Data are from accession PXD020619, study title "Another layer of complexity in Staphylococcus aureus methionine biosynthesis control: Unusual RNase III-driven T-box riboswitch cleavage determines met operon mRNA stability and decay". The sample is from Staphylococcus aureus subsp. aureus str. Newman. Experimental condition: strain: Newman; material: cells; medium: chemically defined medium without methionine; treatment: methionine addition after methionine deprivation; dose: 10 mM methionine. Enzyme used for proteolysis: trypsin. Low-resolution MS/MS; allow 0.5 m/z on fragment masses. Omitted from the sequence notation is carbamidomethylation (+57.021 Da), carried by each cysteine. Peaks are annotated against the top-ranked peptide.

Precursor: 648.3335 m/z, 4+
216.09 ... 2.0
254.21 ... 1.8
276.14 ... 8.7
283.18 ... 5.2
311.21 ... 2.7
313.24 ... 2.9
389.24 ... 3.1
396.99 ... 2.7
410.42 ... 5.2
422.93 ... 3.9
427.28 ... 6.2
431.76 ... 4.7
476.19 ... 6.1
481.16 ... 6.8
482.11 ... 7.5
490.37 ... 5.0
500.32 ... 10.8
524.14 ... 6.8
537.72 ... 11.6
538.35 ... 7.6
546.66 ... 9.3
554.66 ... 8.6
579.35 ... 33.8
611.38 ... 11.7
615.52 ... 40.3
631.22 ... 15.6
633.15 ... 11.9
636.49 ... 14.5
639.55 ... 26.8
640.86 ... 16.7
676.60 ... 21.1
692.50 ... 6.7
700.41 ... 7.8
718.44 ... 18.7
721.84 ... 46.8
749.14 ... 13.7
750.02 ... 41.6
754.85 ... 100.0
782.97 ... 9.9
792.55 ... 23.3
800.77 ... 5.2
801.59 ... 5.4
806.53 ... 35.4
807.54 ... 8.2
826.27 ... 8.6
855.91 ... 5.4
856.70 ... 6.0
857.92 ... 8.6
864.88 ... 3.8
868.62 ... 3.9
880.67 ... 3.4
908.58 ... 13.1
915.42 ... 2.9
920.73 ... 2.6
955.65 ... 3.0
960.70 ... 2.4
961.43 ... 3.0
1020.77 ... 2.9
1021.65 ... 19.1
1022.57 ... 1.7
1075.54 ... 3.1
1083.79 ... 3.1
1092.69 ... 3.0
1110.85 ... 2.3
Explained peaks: {"389.24": "y6++", "640.86": "y11++", "676.60": "y12++", "750.02": "y13++", "500.32": "y13+++", "806.53": "y14++", "855.91": "y15++", "920.73": "y16++", "721.84": "y19+++", "754.85": "y20+++", "826.27": "y22+++", "216.09": "b3+", "490.37": "b10++", "1092.69": "b11+", "546.66": "b11++", "311.21": "b4-H2O+", "961.43": "b10-H2O+", "611.38": "b12-H2O++", "792.55": "b16++ or y21+++"}
Peptide matches:
  GGTIVGEHEVLFAGTDETIQITHR[Label:13C(6)15N(4)], probability 99%
Modified residues: a heavy SILAC label on R24 | Formula: C106[13C]6H178N28[15N]4O38 | Precursor mass error: -0.5 ppm | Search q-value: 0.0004 | Observed mass: 2589.305 Da | Order not fixed by the main ion series: G6-H8, G14-T18, I19-R24